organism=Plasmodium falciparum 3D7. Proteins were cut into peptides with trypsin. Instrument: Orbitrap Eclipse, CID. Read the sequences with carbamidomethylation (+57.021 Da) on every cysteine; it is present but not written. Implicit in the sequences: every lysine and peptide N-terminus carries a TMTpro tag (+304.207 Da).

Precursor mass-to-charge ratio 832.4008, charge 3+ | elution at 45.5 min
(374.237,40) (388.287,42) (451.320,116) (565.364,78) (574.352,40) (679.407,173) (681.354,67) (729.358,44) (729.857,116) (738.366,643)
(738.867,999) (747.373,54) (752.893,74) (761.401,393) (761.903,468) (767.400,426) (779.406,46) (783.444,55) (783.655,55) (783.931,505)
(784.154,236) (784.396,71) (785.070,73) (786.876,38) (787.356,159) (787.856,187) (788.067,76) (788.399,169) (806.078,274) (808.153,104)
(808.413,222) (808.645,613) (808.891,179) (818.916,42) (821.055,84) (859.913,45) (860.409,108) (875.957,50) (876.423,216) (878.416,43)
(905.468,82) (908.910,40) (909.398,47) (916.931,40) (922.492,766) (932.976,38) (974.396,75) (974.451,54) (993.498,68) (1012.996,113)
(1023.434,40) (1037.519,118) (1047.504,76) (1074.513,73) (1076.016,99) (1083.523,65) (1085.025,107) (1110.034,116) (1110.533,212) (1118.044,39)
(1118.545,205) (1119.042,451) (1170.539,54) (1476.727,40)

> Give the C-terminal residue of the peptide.
Lysine, symbol K.

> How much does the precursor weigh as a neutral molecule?
Result 2494.181 Da; calc: (m/z − 1.00728) × 3.

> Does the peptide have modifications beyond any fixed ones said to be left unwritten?
Yes, as follows: phosphorylation on S1.

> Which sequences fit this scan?
S(+79.97)CNIDRNTIDNENNK
Est. probability: 0.98
Other candidates: n/a

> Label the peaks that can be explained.
451.320 (y1); 565.364 (y2); 679.407 (y3); 738.366 (b10-H3PO4(2+)); 738.867 (b10-H3PO4(2+) M+1); 752.893 (y10-NH3(2+)); 761.401 (y10(2+)); 761.903 (y10(2+) M+1); 787.356 (b10(2+)); 787.856 (b10(2+) M+1); 818.916 (y11(2+)); 859.913 (b12-H3PO4(2+)); 876.423 (b5-H3PO4); 905.468 (y5-NH3); 916.931 (b13-H3PO4(2+)); 922.492 (y5); 974.396 (b5); 1037.519 (y6)

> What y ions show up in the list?
y1, y2, y3, y5, y6, y10 and y11.